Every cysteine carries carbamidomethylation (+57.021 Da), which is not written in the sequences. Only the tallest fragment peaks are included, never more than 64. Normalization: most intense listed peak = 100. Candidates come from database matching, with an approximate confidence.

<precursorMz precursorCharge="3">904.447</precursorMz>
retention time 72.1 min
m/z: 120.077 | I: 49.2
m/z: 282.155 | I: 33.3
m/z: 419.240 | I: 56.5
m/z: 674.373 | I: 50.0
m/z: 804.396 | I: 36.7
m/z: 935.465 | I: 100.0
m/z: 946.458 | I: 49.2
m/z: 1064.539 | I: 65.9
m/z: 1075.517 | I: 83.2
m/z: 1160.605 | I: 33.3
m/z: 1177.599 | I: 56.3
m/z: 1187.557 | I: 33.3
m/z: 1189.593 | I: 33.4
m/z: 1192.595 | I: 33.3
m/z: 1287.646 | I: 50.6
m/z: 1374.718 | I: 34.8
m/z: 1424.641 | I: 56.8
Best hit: FKGDQELQEIVSCIENFPSAFPR (fairly high, 90%)
Mods: only the fixed ones | Formula: C121H183N31O38S | Intensity explained: 63% | Cleavages seen: 7 of 22 | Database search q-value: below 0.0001 | Order not fixed by the main ion series: F1-Q8, I10-V11, S12-C13, I14-E15, N16-F17, P18-A20, F21-R23
Assigned peaks:
m/z: 120.077 | I: 49.2 [none]
m/z: 282.155 | I: 33.3 [none]
m/z: 419.240 | I: 56.5 [y3]
m/z: 674.373 | I: 50.0 [y6]
m/z: 804.396 | I: 36.7 [y7-NH3]
m/z: 935.465 | I: 100.0 [y8]
m/z: 946.458 | I: 49.2 [b8]
m/z: 1064.539 | I: 65.9 [none]
m/z: 1075.517 | I: 83.2 [b9]
m/z: 1160.605 | I: 33.3 [none]
m/z: 1177.599 | I: 56.3 [y10]
m/z: 1187.557 | I: 33.3 [none]
m/z: 1189.593 | I: 33.4 [none]
m/z: 1192.595 | I: 33.3 [none]
m/z: 1287.646 | I: 50.6 [b11]
m/z: 1374.718 | I: 34.8 [none]
m/z: 1424.641 | I: 56.8 [y12]

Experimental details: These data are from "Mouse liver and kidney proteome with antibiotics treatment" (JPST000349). Source organism: Mus musculus. Proteins were subjected to digestion with trypsin. Mass spectrometer: TripleTOF 5600.